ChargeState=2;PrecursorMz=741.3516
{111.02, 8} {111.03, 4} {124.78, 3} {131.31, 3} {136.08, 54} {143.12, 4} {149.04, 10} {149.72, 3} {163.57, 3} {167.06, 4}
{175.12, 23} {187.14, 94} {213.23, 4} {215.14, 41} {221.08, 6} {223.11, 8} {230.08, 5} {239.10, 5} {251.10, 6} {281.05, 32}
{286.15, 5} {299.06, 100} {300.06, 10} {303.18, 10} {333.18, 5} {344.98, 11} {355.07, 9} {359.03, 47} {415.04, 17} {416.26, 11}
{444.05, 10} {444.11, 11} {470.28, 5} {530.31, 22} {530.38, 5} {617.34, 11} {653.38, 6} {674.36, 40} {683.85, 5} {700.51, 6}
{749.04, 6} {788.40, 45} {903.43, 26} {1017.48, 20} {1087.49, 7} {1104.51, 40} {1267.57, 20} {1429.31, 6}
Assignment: TLYSNDNGSNLQR
Estimated probability: 99%
Formula: C60H96N20O24
Precursor mass error: -1.3 ppm
Share of listed intensity explained: 58%
Backbone bonds with an ion: 11 of 12
Protein match: Serum response factor-binding protein 1 (SRFBP1, Q8NEF9)
Position in protein: 148-160
Order taken from the database: T1-L2
Marked peaks:
m/z 175.12: y1
m/z 303.18: y2
m/z 416.26: y3
m/z 530.31: y4
m/z 617.34: y5
m/z 674.36: y6
m/z 788.40: y7
m/z 903.43: y8
m/z 1017.48: y9
m/z 1104.51: y10
m/z 1267.57: y11
m/z 215.14: b2
m/z 286.15: y2-NH3
m/z 1087.49: y10-NH3
m/z 187.14: a2
m/z 223.11: internal-YS-CO
m/z 230.08: internal-ND
m/z 251.10: internal-YS
m/z 136.08: immonium Y

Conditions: Species sampled: Homo sapiens. Fragmentation = HCD.